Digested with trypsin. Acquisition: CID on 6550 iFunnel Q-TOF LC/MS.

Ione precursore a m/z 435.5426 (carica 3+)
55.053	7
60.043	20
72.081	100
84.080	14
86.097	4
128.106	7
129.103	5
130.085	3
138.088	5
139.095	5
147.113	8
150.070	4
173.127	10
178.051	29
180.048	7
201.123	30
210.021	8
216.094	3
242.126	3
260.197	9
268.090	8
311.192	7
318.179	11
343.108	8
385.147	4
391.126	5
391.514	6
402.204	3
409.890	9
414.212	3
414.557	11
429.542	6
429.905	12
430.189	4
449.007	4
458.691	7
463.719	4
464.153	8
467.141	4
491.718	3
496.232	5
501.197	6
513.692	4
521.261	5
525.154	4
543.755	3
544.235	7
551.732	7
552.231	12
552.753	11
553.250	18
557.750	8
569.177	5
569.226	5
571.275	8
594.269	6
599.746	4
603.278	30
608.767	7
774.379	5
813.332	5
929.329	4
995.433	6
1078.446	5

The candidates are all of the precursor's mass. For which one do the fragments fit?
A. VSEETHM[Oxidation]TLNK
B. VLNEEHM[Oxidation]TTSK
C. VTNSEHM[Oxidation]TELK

VTNSEHM[Oxidation]TELK, listed as C.

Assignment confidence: 98%
Identified fragments:
147.113 y1 +K
260.197 y2 +L
774.379 y6
552.753 y9 2+ +NSE
603.278 y10 2+ +T
201.123 b2 +VT
402.204 b4 +NS
458.691 b8 2+
129.103 y1-H2O
130.085 y1-NH3
543.755 y9-H2O 2+
544.235 y9-NH3 2+
571.275 y10-CH4SO 2+
594.269 y10-H2O 2+
173.127 a2
414.212 precursor-CH4SO 3+
429.542 precursor-H2O 3+
60.043 immonium S
72.081 immonium V
84.080 immonium K-NH3
86.097 immonium L/I